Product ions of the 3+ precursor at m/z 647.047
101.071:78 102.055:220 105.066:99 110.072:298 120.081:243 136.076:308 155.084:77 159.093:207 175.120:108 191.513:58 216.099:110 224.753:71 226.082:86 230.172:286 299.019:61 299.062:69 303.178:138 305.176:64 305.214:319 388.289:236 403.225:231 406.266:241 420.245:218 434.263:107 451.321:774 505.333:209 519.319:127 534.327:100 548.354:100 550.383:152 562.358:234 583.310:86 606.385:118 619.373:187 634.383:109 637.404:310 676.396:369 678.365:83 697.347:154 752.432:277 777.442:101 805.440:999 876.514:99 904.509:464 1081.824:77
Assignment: (tmtpro)-TVGNEVIAVDWK(tmtpro)
Probability: 99%
Calculated mass: 1938.1072 Da
Cleavages seen: 9 of 11
Taxon: Mus musculus
Measured neutral mass: 1938.119 Da
Peak annotations: {"imm E": 102.06, "imm W": 159.09, "whole tag": 305.21, "b1": 406.27, "y1": 451.32, "b2": 505.33, "b3": 562.36, "y2": 637.40, "b4": 676.40, "y3": 752.43, "a5": 777.44, "b5": 805.44, "a6": 876.51, "b6": 904.51}

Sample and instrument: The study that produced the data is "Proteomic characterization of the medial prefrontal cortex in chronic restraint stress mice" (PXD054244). The sample derives from Mus musculus. Peptides were produced with trypsin as the protease. MS used: Orbitrap Fusion Lumos.